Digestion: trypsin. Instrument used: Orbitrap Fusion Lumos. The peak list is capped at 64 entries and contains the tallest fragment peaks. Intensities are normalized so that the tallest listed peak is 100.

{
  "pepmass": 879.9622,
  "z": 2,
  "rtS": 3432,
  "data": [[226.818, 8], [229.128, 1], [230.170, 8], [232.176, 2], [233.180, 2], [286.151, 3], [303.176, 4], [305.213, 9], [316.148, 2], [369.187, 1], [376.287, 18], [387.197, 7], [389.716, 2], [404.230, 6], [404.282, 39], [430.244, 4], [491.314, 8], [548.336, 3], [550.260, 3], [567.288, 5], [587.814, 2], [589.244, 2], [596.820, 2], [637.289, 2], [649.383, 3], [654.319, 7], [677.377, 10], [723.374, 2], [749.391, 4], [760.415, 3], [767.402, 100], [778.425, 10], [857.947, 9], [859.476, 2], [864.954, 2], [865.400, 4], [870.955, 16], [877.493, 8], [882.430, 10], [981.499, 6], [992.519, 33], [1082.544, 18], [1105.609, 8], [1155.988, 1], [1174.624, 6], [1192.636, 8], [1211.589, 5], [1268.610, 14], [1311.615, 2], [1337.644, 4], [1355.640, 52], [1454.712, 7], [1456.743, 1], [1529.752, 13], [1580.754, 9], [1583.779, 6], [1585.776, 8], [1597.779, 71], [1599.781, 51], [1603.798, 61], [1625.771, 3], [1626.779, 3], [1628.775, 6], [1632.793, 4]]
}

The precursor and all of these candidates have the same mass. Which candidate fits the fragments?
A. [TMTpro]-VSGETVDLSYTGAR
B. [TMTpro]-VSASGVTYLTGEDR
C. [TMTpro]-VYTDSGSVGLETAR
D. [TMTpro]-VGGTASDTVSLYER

[TMTpro]-VSGETVDLSYTGAR, candidate A.

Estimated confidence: 0.99
Labelled peaks:
ion	m/z
y3	303.18
y5	567.29
y6	654.32
y7	767.40
y8	882.43
y9	981.50
y10	1082.54
y11	1211.59
y12	1268.61
y13	1355.64
b1	404.28
b2	491.31
b3	548.34
b4	677.38
b5	778.43
b6	877.49
b7	992.52
b8	1105.61
b9	1192.64
b11	1456.74
y2-NH3	229.13
y3-NH3	286.15
y4-NH3	387.20
y5-NH3	550.26
y6-NH3	637.29
y7-H2O	749.39
y8-NH3	865.40
b5-H2O	760.42
b6-H2O	859.48
b9-H2O	1174.62
a1	376.29
a4	649.38
precursor-H2O++	870.96
TVD internal	316.15
cleaved tag	305.21